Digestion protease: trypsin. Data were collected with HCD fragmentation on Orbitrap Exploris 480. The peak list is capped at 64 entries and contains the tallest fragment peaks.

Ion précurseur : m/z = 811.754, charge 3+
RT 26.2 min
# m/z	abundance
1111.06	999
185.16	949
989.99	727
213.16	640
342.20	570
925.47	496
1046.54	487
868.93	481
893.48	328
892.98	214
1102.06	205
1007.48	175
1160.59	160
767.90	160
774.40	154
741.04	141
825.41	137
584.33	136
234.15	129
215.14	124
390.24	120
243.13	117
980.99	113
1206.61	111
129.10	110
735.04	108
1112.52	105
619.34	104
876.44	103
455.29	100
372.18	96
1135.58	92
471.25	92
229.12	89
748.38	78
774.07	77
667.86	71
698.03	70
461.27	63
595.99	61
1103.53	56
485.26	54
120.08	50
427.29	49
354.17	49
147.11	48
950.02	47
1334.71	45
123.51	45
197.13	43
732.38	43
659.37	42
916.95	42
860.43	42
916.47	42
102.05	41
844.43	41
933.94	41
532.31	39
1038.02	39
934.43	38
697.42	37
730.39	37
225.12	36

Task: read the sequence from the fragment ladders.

The precursor appears at m/z 811.754 with charge 3+; its neutral mass is 2432.240 Da.

The y series goes from the C-terminus, and its starting value is water plus a proton (19.018):
y1 147.11: +128.09 = K
y2 234.15: +87.04 = S
y? 390.24: +156.09 = perhaps R, or G + V (order unknown)
y? 461.27: +71.03 = A
y? 532.31: +71.04 = A
y? 619.34: +87.03 = S
y? 748.38: +129.04 = E
y? 876.44: +128.06 = Q
y? 1007.48: +131.04 = M
y? 1135.58: +128.10 = K
y? 1206.61: +71.03 = A
y? 1334.71: +128.10 = K
Whole peptide (MH+) minus the last y ion: 1098.54 = a gap, left open

b ions in order from the N-terminus, measured from a proton (1.007):
b2 213.16: +212.15 = perhaps L/I + V (order unknown)
b3 342.20: +129.04 = E
b4 455.29: +113.09 = L/I
b5 584.33: +129.04 = E
b6 697.42: +113.09 = L/I

Across the two ladders, b 697.42 to the complement of y 1334.71: 402.12 = a gap, left open

Putting the steps together: [212.15]ELEL[402.12]KAKMQESAA[156.09]SK. This is not a full sequence. L is written for L/I.

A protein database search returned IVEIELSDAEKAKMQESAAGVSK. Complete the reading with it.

212.15 Da is IV, whose residues add up to 212.152.
402.12 Da is SDAE, whose residues add up to 402.139.
156.09 Da is GV, whose residues add up to 156.090.
Whole peptide: calculated 2432.247 Da, measured 2432.240.

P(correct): 0.90
Fragment assignments: E immonium (102.05), y1-H2O (129.10), y1 (147.11), a2 (185.16), b2 (213.16), internal EI-CO (215.14), internal EI-H2O (225.12), internal VE (229.12), y2 (234.15), internal EI (243.13), b3 (342.20), internal EIE-H2O (354.17), internal EIE (372.18), y4 (390.24), a4 (427.29), b4 (455.29), y5 (461.27), internal VEIE (471.25), internal EIEL (485.26), y6 (532.31), b5 (584.33), y7 (619.34), y13++ (667.86), b6 (697.42), y20+++ (698.03), y14++ (732.38), y21+++ (741.04), y8 (748.38), y15++ (767.90), y22+++ (774.07), y22+++ isotope (774.40), y16++ (825.41), y17++ (868.93), y9 (876.44), y18-H2O++ (916.47), y18-NH3++ (916.95), y18++ (925.47), y19-H2O++ (980.99), y19++ (989.99), y10 (1007.48), y20-NH3++ (1038.02), y20++ (1046.54), y21-H2O++ (1102.06), y21++ (1111.06), y11 (1135.58), y22++ (1160.59), y12 (1206.61), y13 (1334.71)